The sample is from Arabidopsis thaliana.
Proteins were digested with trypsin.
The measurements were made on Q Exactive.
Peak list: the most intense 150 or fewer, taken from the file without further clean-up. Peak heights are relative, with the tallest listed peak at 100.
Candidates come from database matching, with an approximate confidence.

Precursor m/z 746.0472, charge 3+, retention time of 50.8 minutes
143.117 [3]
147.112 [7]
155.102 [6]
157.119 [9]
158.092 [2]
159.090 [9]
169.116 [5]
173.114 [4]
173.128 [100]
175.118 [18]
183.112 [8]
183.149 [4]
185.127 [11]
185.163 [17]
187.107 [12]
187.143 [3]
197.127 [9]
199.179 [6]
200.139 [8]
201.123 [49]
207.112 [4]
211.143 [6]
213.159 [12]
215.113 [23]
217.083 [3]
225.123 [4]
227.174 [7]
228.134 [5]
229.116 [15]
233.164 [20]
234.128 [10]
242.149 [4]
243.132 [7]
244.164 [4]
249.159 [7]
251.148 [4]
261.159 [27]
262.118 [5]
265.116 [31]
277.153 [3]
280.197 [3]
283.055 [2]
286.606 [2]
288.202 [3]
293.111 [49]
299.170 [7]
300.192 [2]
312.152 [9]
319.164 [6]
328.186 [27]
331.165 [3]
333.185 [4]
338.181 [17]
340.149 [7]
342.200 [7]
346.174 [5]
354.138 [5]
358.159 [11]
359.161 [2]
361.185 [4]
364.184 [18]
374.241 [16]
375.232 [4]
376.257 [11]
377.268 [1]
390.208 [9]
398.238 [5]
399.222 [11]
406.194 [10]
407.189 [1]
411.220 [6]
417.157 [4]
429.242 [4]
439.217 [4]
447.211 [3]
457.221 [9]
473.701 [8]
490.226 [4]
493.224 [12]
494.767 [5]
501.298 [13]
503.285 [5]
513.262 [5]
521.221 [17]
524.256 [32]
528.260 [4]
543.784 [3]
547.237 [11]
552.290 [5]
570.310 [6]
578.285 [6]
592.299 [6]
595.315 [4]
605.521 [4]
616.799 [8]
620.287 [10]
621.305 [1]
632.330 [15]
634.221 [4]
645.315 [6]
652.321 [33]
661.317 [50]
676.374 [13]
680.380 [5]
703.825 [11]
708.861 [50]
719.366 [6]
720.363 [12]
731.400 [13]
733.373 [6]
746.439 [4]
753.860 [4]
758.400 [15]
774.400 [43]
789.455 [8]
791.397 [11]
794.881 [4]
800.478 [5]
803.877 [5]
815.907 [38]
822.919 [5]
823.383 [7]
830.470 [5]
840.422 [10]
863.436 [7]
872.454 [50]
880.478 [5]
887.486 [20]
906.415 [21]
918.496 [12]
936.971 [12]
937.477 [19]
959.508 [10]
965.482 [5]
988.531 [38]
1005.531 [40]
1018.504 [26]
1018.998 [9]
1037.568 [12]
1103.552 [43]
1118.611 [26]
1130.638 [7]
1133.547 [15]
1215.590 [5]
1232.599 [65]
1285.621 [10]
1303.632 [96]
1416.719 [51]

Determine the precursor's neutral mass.
Mass (neutral) 2235.120 Da, computed as (m/z − 1.00728) × 3.

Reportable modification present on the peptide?
No.

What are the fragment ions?
  175.118 y_1 +R
  338.181 y_2 +Y
  524.256 y_3 +W
  661.317 y_4 +H
  331.165 y_4^2
  774.400 y_5 +L
  887.486 y_6 +I
  988.531 y_7 +T
  494.767 y_7^2
  1103.552 y_8 +D
  1232.599 y_9 +E
  616.799 y_9^2
  1303.632 y_10 +A
  652.321 y_10^2
  1416.719 y_11 +L
  708.861 y_11^2
  758.400 y_12^2 +V
  815.907 y_13^2 +D
  872.454 y_14^2 +L
  936.971 y_15^2 +E
  1018.504 y_16^2 +Y
  201.123 b_2 +SL
  364.184 b_3 +Y
  493.224 b_4 +E
  158.092 y_1-17
  1285.621 y_10-18
  863.436 y_14-18^2
  183.112 b_2-18
  346.174 b_3-18
  173.128 a_2
  185.127 int(LA)
  185.163 int(VL-28)
  199.179 int(IL-28)
  213.159 int(VL)
  217.083 int(DT)
  225.123 int(EL-18)
  227.174 int(IL)
  229.116 int(LD)
  243.132 int(EL)
  249.159 int(LY-28)
  251.148 int(LH)
  265.116 int(YE-28)
  277.153 int(LY)
  293.111 int(YE)
  328.186 int(LDV)
  340.149 int(ELD-18)
  358.159 int(ELD)
  399.222 int(DVLA)
  406.194 int(LYE)
  417.157 int(AEDT)
  521.221 int(YELD)
  159.090 W immonium
  359.161 int(ELD) 13C
  937.477 y_15^2 13C
  1018.998 y_16^2 13C

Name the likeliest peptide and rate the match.
SLYELDVLAEDTILHWYR - confident, 99%

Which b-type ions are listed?
b2, b3 and b4.